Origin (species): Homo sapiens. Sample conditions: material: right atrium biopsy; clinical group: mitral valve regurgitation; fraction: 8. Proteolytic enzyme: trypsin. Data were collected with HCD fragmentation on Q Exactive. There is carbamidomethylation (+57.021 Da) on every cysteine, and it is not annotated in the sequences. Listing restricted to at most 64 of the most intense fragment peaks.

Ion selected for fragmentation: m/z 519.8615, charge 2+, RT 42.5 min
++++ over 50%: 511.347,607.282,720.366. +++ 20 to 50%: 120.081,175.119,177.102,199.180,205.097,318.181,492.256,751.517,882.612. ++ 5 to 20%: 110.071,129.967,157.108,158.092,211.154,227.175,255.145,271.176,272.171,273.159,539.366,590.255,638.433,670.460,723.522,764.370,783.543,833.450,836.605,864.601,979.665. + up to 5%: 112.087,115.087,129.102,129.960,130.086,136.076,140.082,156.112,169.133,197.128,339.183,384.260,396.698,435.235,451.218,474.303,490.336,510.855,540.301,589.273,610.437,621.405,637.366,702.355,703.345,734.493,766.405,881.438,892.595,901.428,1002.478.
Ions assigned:
  112.09 immonium R-NH3
  157.11 y1-H2O
  158.09 y1-NH3
  175.12 y1
  271.18 y2-NH3
  384.26 y3-NH3
  510.86 p-H2O²⁺
  511.35 p-NH3²⁺
  539.37 b5
  610.44 a6
  621.41 b6-NH3
  638.43 b6
  670.46 y6
  723.52 a7
  734.49 b7-NH3
  751.52 b7
  783.54 y7
  836.61 a8
  864.60 b8
  882.61 y8
Rank 1: RVLGLVLLR
Confidence: 99%
Modified residues: none; Explained intensity: 34%; Measured neutral mass: 1037.708 Da
Another precursor seems to contribute: GFLIDGYPR (2+, m/z 519.27): b2 205.10, y2 272.17, b3 318.18, y3 435.24, y4 492.26, y5 607.28, y6 720.37, y7 833.45